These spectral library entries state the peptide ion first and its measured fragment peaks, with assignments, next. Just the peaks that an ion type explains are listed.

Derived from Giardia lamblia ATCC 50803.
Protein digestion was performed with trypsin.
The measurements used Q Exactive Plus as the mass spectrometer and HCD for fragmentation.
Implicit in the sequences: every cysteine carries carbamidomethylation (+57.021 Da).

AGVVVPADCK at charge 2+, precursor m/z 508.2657
<peaks>
72.081  933 "imm(V)"
84.081  104 "imm(K-NH3)"
129.066  39 "b2"
129.102  184 "y1-H2O"
130.086  58 "y1-NH3"
147.113  108 "y1"
200.139  58 "a3"
228.134  611 "b3"
256.165  57 "internal-GVV"
284.124  54 "internal-PAD"
295.634  134 "y5++"
299.208  249 "a4"
307.143  282 "y2"
327.203  415 "b4"
398.275  57 "a5"
422.170  84 "y3"
426.271  35 "b5"
444.156  75 "internal-PADC"
493.206  39 "y4"
572.250  61 "y5-H2O"
590.260  1000 "y5"
689.329  297 "y6"
788.397  154 "y7"
</peaks>
Posterior probability: 0.99

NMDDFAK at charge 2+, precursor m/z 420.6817
<peaks>
84.081  817 "imm(K-NH3)"
87.056  730 "a1"
88.040  534 "imm(D)"
104.053  410 "imm(M)"
120.081  1000 "imm(F)"
129.102  852 "y1-H2O"
130.086  459 "y1-NH3"
147.113  943 "y1"
200.139  125 "y2-H2O"
201.123  645 "y2-NH3"
218.096  513 "a2"
218.150  500 "y2"
229.065  118 "b2-NH3"
365.218  292 "y3"
378.129  182 "internal-DDF"
480.246  384 "y4"
595.273  714 "y5"
726.312  142 "y6"
</peaks>
Posterior probability: 0.99

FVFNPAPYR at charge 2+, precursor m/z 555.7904
<peaks>
120.081  1000 "imm(F)"
136.076  42 "imm(Y)"
141.102  16 "internal-PA-CO"
169.097  45 "internal-PA"
175.119  65 "y1"
219.149  651 "a2"
234.123  57 "internal-FN-CO"
247.144  350 "b2"
262.118  137 "internal-FN"
302.166  156 "y5++"
321.155  26 "y2-NH3"
361.187  19 "internal-VFN"
394.213  36 "b3"
418.210  50 "y3-NH3"
435.235  126 "y3"
506.268  49 "y4"
508.254  15 "b4"
586.302  27 "y5-NH3"
603.325  698 "y5"
700.342  18 "y6-NH3"
717.367  204 "y6"
847.411  21 "y7-NH3"
864.435  430 "y7"
963.503  18 "y8"
</peaks>
Posterior probability: 0.99